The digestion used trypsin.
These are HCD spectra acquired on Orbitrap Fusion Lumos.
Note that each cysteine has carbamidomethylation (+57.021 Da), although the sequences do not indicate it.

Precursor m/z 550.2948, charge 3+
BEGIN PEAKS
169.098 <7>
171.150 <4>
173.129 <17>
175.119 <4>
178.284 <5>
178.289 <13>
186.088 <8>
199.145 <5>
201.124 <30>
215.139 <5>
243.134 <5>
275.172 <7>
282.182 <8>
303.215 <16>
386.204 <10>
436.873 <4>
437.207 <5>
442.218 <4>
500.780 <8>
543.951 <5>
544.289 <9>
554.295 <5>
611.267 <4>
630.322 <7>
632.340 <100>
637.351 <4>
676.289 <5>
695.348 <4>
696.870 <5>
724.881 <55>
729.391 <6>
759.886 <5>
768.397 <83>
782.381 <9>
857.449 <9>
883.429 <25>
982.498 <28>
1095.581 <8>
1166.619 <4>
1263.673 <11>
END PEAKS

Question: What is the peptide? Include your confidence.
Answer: ISGQPAIVTSYNDKR
P(correct): 0.99
Not ruled out: none

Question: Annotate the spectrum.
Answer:
mz,ion
169.098,internal PA
173.129,a(2)
175.119,y(1)
186.088,internal GQ
201.124,b(2)
282.182,internal PAI
303.215,y(2)
386.204,b(4)
442.218,y(7)++
544.289,precursor-H2O+++
554.295,b(6)
632.340,y(11)++
695.348,y(5)
724.881,y(13)++
759.886,y(14)-NH3++
768.397,y(14)++
782.381,y(6)
883.429,y(7)
982.498,y(8)
1095.581,y(9)
1166.619,y(10)
1263.673,y(11)

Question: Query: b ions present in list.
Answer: b2, b4 and b6.

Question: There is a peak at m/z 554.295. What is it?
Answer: Ion: b(6). m/z: 554.295. Corresponds to the first 6 residues (ISGQPA), charge 1+.